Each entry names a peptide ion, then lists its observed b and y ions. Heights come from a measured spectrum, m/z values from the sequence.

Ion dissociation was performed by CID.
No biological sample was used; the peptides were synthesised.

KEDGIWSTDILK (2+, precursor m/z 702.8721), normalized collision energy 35
1276.642 46% (y11)
1258.631 37% (b11)
1147.599 44% (y10)
1145.547 27% (b10)
1032.572 100% (y9)
1032.463 100% (b9)
975.551 8% (y8)
917.436 3% (b8)
862.467 99% (y7)
816.389 5% (b7)
729.357 16% (b6)
676.388 43% (y6)
629.819 1% (b11++)
589.356 9% (y5)
574.303 1% (y10++)
573.277 2% (b10++)
543.277 30% (b5)
516.790 3% (y9++)
516.735 3% (b9++)
488.308 6% (y4)
488.279 6% (y8++)
430.193 1% (b4)
408.698 1% (b7++)
373.281 48% (y3)
373.172 48% (b3)
365.182 1% (b6++)
260.197 10% (y2)
258.145 10% (b2)

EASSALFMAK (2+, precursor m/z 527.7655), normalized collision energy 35
925.481 1% (y9)
908.418 2% (b9)
854.444 14% (y8)
837.381 1% (b8)
767.412 11% (y7)
706.341 1% (b7)
680.380 28% (y6)
609.343 75% (y5)
559.272 2% (b6)
496.259 100% (y4)
446.188 2% (b5)
384.210 2% (y7++)
375.151 1% (b4)
349.190 45% (y3)
305.175 1% (y5++)
288.119 1% (b3)
218.150 15% (y2)
201.087 4% (b2)
147.113 1% (y1)

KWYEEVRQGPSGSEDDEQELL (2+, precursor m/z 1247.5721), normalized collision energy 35
1992.857 4% (b17)
1887.857 4% (y17)
1863.814 13% (b16)
1758.814 8% (y16)
1748.787 14% (b15)
1659.746 12% (y15)
1633.760 7% (b14)
1504.718 3% (b13)
1503.645 2% (y14)
1417.686 4% (b12)
1375.586 8% (y13)
1360.664 4% (b11)
1318.564 8% (y12)
1273.632 1% (b10)
1183.525 25% (y20++)
1182.025 100% (b20++)
1176.580 15% (b9)
1134.480 5% (y10)
1125.483 46% (b19++)
1119.558 15% (b8)
1090.485 3% (y19++)
1077.458 1% (y9)
1060.961 22% (b18++)
996.932 8% (b17++)
991.500 13% (b7)
990.426 1% (y8)
944.432 1% (y17++)
932.411 14% (b16++)
874.897 3% (b15++)
861.384 1% (y7)
835.398 6% (b6)
830.376 1% (y15++)
817.384 4% (b14++)
746.357 2% (y6)
736.330 3% (b5)
709.347 1% (b12++)
637.320 1% (b10++)
631.330 1% (y5)
607.287 2% (b4)
502.287 2% (y4)
478.245 1% (b3)
374.229 1% (y3)